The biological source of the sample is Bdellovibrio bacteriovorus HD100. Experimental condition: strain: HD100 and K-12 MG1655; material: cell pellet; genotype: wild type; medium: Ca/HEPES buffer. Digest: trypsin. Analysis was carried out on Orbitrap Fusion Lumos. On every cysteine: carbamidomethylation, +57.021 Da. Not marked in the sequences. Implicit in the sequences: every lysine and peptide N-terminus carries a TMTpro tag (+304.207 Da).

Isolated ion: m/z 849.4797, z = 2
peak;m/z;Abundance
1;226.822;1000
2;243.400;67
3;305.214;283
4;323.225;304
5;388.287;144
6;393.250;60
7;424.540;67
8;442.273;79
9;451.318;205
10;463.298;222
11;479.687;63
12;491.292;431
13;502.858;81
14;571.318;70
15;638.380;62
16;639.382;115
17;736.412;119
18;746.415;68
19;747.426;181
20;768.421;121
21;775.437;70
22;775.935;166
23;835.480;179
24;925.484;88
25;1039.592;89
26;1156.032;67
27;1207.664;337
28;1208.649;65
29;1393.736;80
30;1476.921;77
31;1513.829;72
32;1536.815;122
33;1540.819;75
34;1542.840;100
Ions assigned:
451.318: y1+
639.382: y3+
768.421: y4+
1207.664: y9+
491.292: b1+
746.415: b4+
463.298: a1+
305.214: tag ion
Plausible peptides:
  WPASAIEGMK (99%)
Modifications: only the fixed ones | Molecular formula: C65[13C]14H126N14[15N]4O20S | Calculated monoisotopic mass: 1696.9468 Da | Precursor mass error: -1.1 ppm | Intensity explained: 33% | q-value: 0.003 | Order not fixed by the main ion series: P2-S4, A5-I6, G8-M9